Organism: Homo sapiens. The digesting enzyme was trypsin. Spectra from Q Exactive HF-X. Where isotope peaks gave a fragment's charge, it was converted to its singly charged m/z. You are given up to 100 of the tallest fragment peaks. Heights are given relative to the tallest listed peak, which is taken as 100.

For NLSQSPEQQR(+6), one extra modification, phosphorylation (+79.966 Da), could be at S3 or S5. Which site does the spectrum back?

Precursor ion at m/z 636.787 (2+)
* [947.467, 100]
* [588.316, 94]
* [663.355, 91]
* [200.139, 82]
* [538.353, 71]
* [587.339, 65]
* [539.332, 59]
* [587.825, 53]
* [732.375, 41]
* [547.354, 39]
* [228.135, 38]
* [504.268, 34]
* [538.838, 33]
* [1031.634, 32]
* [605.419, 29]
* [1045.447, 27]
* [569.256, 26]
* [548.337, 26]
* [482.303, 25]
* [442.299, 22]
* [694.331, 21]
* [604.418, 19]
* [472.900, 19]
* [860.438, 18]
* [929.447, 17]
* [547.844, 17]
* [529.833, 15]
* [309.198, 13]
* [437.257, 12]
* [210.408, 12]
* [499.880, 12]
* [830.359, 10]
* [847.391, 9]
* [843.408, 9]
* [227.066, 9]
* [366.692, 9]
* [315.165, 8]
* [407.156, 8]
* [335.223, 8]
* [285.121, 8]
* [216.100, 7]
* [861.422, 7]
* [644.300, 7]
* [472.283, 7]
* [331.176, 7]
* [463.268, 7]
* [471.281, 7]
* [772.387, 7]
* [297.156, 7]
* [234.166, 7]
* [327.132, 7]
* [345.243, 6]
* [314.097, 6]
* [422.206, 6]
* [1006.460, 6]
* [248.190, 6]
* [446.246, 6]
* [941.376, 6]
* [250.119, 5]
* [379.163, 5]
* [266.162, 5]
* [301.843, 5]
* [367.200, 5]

Site = S5; peptide = NLSQS(ph)PEQQR(+6). The site that agrees with b3 at 315.165 and y6 at 830.359 is S5 and not S3.

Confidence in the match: 99%
Interpreted peaks: 200.139 a2, 228.135 b2, 297.156 b3-H2O, 309.198 y2, 315.165 b3, 366.692 y6-H3PO4(2+), 437.257 y3, 663.355 y5, 732.375 y6-H3PO4, 830.359 y6, 860.438 y7-H3PO4, 941.376 y7-NH3, 947.467 y8-H3PO4, 1045.447 y8